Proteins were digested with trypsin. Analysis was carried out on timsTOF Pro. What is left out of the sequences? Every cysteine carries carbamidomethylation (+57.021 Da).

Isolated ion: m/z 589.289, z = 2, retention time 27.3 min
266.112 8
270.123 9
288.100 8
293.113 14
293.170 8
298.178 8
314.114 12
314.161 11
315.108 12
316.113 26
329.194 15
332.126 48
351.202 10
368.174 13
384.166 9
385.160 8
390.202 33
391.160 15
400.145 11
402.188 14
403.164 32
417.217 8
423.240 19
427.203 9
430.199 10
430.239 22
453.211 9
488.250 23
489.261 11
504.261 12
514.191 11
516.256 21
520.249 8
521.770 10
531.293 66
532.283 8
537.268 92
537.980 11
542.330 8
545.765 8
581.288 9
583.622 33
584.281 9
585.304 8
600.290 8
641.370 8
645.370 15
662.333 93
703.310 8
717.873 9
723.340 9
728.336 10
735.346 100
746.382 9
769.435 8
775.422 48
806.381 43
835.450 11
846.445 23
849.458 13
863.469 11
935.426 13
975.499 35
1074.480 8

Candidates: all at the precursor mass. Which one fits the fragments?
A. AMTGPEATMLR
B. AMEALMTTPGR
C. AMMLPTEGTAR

Answer B: AMEALMTTPGR.

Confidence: 0.99
Annotation:
329.194,y3
430.239,y4
531.293,y5
662.333,y6
775.422,y7
846.445,y8
975.499,y9
488.250,y9²⁺
332.126,b3
403.164,b4
516.256,b5
314.114,b3-H2O
385.160,b4-H2O
417.217,ALMT internal